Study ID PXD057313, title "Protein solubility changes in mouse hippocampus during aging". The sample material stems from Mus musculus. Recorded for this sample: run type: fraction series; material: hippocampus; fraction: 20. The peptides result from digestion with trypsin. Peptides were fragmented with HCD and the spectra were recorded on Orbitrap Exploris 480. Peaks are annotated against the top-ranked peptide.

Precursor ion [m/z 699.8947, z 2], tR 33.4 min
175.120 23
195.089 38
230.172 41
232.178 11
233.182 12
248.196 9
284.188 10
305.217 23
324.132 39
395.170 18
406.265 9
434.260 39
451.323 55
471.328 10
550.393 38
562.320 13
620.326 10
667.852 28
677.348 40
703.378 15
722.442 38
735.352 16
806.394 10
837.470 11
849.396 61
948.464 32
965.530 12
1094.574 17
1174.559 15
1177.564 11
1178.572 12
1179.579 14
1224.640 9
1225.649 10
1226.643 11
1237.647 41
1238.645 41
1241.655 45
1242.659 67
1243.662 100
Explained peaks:
451.323 y1 +K(tmtpro)
965.530 y7
434.260 b1 +(tmtpro)-E
620.326 b3 +AD
735.352 b4 +D
806.394 b5 +A
948.464 b7 +AA
406.265 a1
305.217 intact tag
Top candidate: (tmtpro)-EADDAAAK(tmtpro)
Certainty: 98%
Not ruled out: none
Calculated mass: 1397.7648 Da
Precursor error: +7.2 ppm
Cleavages seen: 5 of 7
Source protein: Structural maintenance of chromosomes protein 2 (Smc2, Q8CG48)
Residues whose order the peaks leave open: A2-D3